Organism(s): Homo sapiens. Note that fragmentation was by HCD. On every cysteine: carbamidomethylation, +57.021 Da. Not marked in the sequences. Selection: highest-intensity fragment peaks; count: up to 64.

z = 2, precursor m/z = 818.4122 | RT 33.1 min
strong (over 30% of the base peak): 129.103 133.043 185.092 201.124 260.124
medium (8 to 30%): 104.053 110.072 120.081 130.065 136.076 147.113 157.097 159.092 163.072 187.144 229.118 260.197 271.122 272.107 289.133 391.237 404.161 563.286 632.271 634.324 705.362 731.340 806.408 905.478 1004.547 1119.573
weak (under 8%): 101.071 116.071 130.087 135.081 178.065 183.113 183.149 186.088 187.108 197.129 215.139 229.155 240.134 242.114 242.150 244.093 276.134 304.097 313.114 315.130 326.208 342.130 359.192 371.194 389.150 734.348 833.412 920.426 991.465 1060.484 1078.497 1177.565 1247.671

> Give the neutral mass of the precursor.
(m/z − 1.00728) × 2 = 1634.810 Da.

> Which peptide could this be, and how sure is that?
1. DICKDVVTAAGDMLK, probability 99%

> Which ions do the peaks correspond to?
ion	m/z
M immonium	104.053
y1-H2O	129.103
y1-NH3	130.087
C(cam) immonium	133.043
y1	147.113
a2	201.124
b2	229.118
int AGD	244.093
y2	260.197
int GDM	304.097
int AAGD	315.130
b3	389.150
y3	391.237
int CKD	404.161
y5	563.286
b5	632.271
y6	634.324
y7	705.362
b6	731.340
y8	806.408
y9	905.478
y10	1004.547
y11	1119.573
y12	1247.671